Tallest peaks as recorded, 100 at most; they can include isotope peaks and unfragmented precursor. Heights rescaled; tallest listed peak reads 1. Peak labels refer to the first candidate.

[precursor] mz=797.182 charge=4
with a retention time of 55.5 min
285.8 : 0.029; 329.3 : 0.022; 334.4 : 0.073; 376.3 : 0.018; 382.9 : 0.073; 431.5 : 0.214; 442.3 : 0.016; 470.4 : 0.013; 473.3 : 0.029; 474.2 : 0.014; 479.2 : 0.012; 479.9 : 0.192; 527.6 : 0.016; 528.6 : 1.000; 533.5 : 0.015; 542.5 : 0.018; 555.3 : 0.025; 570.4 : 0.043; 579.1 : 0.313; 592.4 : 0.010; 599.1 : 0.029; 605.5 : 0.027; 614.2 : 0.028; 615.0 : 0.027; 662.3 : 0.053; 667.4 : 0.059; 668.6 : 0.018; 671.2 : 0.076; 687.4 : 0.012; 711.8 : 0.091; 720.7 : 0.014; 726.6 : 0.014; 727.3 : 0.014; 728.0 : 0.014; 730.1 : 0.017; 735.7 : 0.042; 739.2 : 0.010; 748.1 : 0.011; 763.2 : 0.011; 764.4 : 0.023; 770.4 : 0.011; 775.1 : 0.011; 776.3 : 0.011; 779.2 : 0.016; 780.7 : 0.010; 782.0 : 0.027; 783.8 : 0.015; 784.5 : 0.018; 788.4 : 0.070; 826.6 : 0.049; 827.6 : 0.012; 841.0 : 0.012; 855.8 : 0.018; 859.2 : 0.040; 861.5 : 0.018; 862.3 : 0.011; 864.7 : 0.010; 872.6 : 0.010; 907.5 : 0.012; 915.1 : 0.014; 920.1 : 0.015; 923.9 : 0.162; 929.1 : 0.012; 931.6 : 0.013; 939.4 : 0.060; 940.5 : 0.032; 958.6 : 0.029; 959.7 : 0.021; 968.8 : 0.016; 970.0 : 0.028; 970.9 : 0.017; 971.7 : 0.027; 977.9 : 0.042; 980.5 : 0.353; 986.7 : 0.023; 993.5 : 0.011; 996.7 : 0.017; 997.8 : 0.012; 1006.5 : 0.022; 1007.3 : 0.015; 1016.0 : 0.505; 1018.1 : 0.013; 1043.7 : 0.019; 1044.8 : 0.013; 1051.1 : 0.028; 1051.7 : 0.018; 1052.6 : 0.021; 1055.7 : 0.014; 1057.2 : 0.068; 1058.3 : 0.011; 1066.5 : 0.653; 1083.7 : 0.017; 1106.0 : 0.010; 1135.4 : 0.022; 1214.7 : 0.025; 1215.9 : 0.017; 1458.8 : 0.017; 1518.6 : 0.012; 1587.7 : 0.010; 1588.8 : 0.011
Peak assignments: 528.6 [y(8)(2+)] | 1066.5 [b(18)(2+)] | 1016.0 [b(17)(2+)] | 980.5 [b(16)(2+)] | 579.1 [y(9)(2+)] | 431.5 [y(6)(2+)] | 479.9 [y(7)(2+)] | 923.9 [b(15)(2+)] | 711.8 [b(5)] | 671.2 [y(11)(2+)] | 334.4 [y(4)(2+)] | 382.9 [y(5)(2+)] | 1057.2 [b(18)-H2O(2+)] | 667.4 [y(4)] | 826.6 [b(6)] | 570.4 [y(3)] | 859.2 [b(14)(2+)] | 473.3 [y(2)] | 285.8 [y(3)(2+)] | 958.6 [y(7)] | 1214.7 [b(10)] | 555.3 [b(3)] | 764.4 [y(5)] | 986.7 [y(16)(2+)] | 329.3 [b(1)] | 1006.5 [b(17)-H2O(2+)] | 959.7 [y(7) iso1] | 668.6 [y(4) iso1] | 827.6 [b(6) iso1]
Proposed sequence: (+229.16)-VLLGVDLGSMDEEEEIATPPPPPPPK(+229.16) (confidence 99%)
PTMs: a TMT 6/10/11-plex tag on the N-terminus and a TMT 6/10/11-plex tag on K26
Intensity explained: 76%
Observed mass: 3184.699 Da
Peptide ends: one end was not made by the enzyme

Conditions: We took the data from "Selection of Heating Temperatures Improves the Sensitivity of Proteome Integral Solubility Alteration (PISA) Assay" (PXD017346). The biological source of the sample is Homo sapiens. The sample: material: cell line lysate. Proteolysis was carried out with trypsin. Peptides were fragmented with CID and the spectra were recorded on Orbitrap Fusion. Expect fragment mass errors of up to 0.5 m/z.